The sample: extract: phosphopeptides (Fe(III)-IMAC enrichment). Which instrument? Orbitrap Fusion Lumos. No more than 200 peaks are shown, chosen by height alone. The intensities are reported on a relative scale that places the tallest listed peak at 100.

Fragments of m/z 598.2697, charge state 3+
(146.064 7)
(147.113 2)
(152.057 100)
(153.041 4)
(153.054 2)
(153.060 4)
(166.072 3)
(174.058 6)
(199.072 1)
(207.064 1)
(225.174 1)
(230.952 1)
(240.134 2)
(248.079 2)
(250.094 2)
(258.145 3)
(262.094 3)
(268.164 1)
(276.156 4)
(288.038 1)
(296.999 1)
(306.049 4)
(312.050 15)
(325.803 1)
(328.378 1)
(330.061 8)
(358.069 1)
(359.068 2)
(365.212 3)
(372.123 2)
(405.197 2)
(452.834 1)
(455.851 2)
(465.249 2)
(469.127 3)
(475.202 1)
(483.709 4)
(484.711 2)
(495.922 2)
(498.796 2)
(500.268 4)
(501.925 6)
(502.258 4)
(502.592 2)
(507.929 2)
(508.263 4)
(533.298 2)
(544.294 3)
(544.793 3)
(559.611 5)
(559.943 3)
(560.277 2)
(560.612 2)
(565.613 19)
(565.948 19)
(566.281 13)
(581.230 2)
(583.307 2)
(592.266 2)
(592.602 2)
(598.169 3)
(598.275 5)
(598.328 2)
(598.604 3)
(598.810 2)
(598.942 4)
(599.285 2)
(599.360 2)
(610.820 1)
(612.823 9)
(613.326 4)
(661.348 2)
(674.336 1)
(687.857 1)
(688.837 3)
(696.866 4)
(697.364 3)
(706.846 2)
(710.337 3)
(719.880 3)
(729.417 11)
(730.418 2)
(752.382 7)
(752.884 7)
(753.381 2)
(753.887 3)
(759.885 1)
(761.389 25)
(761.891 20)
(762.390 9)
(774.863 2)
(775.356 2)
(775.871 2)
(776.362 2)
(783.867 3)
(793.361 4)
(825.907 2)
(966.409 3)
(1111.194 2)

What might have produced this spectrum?
(ac)-MES(ph)VHSRDPVKEEK
Conf.: firm, 98%

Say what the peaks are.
[(761.389, "y13-H3PO4++"), (761.891, "y13-H3PO4++ isotope"), (565.948, "parent-H3PO4+++ isotope"), (565.613, "parent-H3PO4+++"), (566.281, "parent-H3PO4+++ 2nd isotope"), (729.417, "y6+"), (762.390, "y13-H3PO4++ 2nd isotope"), (612.823, "y10++"), (146.064, "a1+"), (174.058, "b1+"), (598.275, "parent+++"), (483.709, "b8-H3PO4++"), (598.942, "parent+++ 2nd isotope"), (276.156, "y2+"), (696.866, "y12-H3PO4++"), (613.326, "y10++ isotope"), (258.145, "y2-H2O+"), (697.364, "y12-H3PO4++ isotope"), (598.604, "parent+++ isotope"), (966.409, "b8-H3PO4+"), (365.212, "y6++"), (544.294, "y9++"), (710.337, "b12-H3PO4++"), (544.793, "y9++ isotope"), (775.356, "b13-H3PO4++ isotope"), (405.197, "y3+"), (730.418, "y6+ isotope"), (372.123, "b3-H3PO4+"), (599.285, "parent+++ 3rd isotope"), (774.863, "b13-H3PO4++"), (592.602, "parent-H2O+++ isotope"), (533.298, "y4+"), (583.307, "int. PVKEE"), (592.266, "parent-H2O+++"), (147.113, "y1+"), (581.230, "b9++"), (775.871, "b13-H3PO4++ 2nd isotope"), (776.362, "b13-H3PO4++ 3rd isotope")]

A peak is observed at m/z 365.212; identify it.
Ion: y6++. m/z: 365.212. Corresponds to the last 6 residues (PVKEEK), charge 2+.